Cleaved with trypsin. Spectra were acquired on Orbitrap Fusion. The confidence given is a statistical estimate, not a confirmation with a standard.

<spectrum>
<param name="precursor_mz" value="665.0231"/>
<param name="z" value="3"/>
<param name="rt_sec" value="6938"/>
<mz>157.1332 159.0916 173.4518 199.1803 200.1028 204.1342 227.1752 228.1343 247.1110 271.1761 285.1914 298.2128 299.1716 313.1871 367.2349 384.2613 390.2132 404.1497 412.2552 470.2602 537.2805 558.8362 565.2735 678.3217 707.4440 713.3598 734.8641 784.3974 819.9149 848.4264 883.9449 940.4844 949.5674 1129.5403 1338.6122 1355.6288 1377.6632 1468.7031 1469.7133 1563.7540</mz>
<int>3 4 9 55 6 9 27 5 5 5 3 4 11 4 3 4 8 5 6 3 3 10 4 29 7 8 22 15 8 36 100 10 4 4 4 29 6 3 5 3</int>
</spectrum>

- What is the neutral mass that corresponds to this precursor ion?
  That works out to 1992.047 Da: (m/z − 1.00728) × 3.

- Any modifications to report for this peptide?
  The answer is no.

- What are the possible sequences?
  1. LLAGAVLPEGRDYTFWGK (0.99)

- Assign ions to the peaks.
  204.13  y2 +GK
390.21  y3 +W
537.28  y4 +F
1129.54  y9
565.27  y9^2
1355.63  y11 +PE
678.32  y11^2
734.86  y12^2 +L
784.40  y13^2 +V
819.91  y14^2 +A
848.43  y15^2 +G
883.94  y16^2 +A
940.48  y17^2 +L
227.18  b2 +LL
298.21  b3 +A
1338.61  y11-NH3
199.18  a2
200.10  AGA internal
228.13  GAV internal
299.17  AGAV internal
313.19  LAGA internal
159.09  immonium W

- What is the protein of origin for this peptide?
  Meso-diaminopimelate D-dehydrogenase (CLOSTASPAR_04002, C0D410, [Clostridium] asparagiforme), residues 133 to 150.

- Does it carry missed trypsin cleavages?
  Cleavage did not occur after R11; the total is 1.

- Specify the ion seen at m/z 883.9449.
  Peak m/z 883.9449 -> y16^2: the last 16 residues (AGAVLPEGRDYTFWGK), charge 2+.

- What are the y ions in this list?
  y2, y3, y4, y9, y11, y12, y13, y14, y15, y16 and y17.